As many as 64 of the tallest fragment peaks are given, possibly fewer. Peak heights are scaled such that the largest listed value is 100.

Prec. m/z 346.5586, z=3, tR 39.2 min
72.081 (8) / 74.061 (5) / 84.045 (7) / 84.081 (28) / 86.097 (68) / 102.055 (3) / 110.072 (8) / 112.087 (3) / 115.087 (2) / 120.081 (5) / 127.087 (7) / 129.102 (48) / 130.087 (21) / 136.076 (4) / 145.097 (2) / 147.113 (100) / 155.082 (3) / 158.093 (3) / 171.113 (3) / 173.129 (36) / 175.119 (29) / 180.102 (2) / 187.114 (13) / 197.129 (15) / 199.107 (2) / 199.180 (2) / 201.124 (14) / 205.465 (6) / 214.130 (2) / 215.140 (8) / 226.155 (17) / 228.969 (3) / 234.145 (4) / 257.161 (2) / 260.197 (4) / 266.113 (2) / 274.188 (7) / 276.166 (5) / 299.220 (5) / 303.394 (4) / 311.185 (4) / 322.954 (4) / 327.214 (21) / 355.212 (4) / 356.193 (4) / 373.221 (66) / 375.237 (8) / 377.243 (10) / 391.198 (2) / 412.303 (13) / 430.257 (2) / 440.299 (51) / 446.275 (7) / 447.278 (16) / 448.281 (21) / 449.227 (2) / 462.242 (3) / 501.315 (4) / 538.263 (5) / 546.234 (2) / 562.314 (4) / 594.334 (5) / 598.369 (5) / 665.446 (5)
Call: (+57.02)-RILPKPTR - medium, 75%
Observed mass: 1036.654 Da
Peak identities:
86.10: imm L/I
373.22: y3
440.30: b3
175.12: y1
84.08: imm K-NH3
327.21: b2
187.11: y3^2
412.30: a3
598.37: y5
74.06: imm T
276.17: y2
299.22: a2
665.45: b5
356.19: y3-NH3
501.32: y4
355.21: y3-H2O
112.09: imm R-NH3
158.09: y1-NH3
214.13: b1

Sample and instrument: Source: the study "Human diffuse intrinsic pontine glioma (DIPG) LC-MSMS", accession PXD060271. The sample under study is from Homo sapiens. Digestion: trypsin. Fragment spectra were generated by HCD and measured on Q Exactive HF.